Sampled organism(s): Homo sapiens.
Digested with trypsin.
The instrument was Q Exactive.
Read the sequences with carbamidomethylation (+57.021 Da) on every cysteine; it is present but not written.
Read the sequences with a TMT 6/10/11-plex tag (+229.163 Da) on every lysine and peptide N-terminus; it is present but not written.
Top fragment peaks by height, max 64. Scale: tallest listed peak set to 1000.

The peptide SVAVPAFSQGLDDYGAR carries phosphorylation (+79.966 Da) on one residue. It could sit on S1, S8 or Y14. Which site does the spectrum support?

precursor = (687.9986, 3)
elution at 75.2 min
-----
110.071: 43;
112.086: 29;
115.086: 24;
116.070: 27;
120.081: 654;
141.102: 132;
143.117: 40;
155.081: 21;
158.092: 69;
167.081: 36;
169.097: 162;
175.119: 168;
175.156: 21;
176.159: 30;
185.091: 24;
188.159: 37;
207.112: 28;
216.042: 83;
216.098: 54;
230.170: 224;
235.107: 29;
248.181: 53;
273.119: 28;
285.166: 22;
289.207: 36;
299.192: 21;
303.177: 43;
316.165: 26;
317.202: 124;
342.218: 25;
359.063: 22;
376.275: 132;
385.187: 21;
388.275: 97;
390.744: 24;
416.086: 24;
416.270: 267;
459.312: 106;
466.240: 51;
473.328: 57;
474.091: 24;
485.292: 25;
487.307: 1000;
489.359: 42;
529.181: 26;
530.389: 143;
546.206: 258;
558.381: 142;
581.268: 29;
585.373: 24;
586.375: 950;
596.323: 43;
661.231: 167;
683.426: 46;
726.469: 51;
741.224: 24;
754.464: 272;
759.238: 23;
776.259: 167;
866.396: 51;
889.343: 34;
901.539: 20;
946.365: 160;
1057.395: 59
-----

Evidence: y4+ at 546.206, y5+ at 661.231 and y6+ at 776.259. Fits Y14. Does not fit S8. The fragment evidence, b3+ at 487.307, b4+ at 586.375 and b6+ at 754.464, agrees with Y14 but not with S1. The answer is Y14, corresponding to SVAVPAFSQGLDDY[Phospho]GAR.

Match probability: 99%
Peaks accounted for:
immonium R-NH3	112.086
immonium F	120.081
PA-CO internal	141.102
y1-NH3+	158.092
PA internal	169.097
y1+	175.119
FS-CO internal	207.112
immonium Y(ph)	216.042
SQ internal	216.098
tag ion	230.170
FS internal	235.107
SQG internal	273.119
y3-H2O+	285.166
a1+	289.207
y3+	303.177
PAF internal	316.165
b1+	317.202
DY[Phospho] internal	359.063
a2+	388.275
DY[Phospho]G internal	416.086
b2+	416.270
a3+	459.312
DDY[Phospho] internal	474.091
b3+	487.307
y4-NH3+	529.181
y4+	546.206
a4+	558.381
b4+	586.375
y5+	661.231
b5+	683.426
a6+	726.469
b6+	754.464
y6-NH3+	759.238
y6+	776.259
y7+	889.343
b7+	901.539
y8+	946.365
y9-NH3+	1057.395